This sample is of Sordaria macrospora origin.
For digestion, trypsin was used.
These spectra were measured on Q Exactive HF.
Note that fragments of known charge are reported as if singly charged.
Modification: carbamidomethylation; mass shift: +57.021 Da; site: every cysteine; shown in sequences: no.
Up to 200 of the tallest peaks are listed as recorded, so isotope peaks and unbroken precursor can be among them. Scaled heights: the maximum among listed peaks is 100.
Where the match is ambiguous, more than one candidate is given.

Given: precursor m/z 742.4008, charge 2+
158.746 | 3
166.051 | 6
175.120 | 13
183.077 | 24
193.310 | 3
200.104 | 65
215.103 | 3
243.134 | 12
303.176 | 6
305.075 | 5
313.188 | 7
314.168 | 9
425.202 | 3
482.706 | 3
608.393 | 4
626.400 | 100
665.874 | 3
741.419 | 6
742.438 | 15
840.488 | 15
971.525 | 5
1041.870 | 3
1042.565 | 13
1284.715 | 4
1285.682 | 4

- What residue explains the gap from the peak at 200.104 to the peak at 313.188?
  Peak-to-peak difference 113.084; matches leucine or isoleucine (L/I), residue mass 113.084.

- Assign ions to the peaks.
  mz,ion
175.120,y1
183.077,b2-17
200.104,b2
215.103,int(VD)
243.134,int(LE)
303.176,y2
313.188,b3
425.202,b4-17
626.400,y5
840.488,y7
971.525,y8
1042.565,y9
1284.715,y11

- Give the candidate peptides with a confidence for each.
  1. AQLEAMVDPLIQR (prob. 99%)

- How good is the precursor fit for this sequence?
  With a calculated m/z of 742.4005, the error comes to +0.4 ppm.

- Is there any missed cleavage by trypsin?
  It has none.

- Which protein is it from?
  Iron-sulfur cluster biogenesis chaperone, mitochondrial (SMACR_03781, A0A8S8ZHR6), residues 341 to 353.